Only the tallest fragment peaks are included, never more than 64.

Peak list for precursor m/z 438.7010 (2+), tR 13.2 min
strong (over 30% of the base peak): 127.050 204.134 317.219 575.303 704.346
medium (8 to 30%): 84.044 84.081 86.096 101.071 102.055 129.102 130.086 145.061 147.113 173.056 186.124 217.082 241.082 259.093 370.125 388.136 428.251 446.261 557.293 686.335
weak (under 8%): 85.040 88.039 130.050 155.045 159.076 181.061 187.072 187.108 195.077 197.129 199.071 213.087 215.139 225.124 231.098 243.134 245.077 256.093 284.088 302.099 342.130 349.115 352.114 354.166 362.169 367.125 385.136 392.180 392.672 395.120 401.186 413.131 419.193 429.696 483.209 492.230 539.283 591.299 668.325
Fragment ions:
147.113  y1
204.134  y2
317.219  y3
446.261  y4
575.303  y5
704.346  y6
173.056  b2
302.099  b3
129.102  y1-H2O
130.086  y1-NH3
186.124  y2-H2O
187.108  y2-NH3
428.251  y4-H2O
557.293  y5-H2O
686.335  y6-H2O
401.186  y7-H2O++
155.045  b2-H2O
284.088  b3-H2O
413.131  b4-H2O
145.061  a2
429.696  prec-H2O++
215.139  internal EL-CO
217.082  internal DE-CO
225.124  internal EL-H2O
231.098  internal EE-CO
241.082  internal EE-H2O
243.134  internal EL
245.077  internal DE
259.093  internal EE
370.125  internal EEE-H2O
388.136  internal EEE
84.044  imm. E-H2O
84.081  imm. K-NH3
86.096  imm. L/I
88.039  imm. D
102.055  imm. E
Plausible peptides:
- GDEEELGK: 0.99
Elemental formula: C35H57N9O17
Calculated monoisotopic mass: 875.3872 Da
Precursor error: +0.2 ppm
Intensity explained: 76%
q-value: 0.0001
Precursor neutral mass: 875.387 Da
Order taken from the database: G1-D2

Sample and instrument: This one is from Lathyrus oleraceus. The sample: material: chloroplast membrane fraction; extract: sucrose gradient membrane fraction, in-gel tryptic digest. Cleavage enzyme: trypsin. The instrument was Orbitrap Eclipse.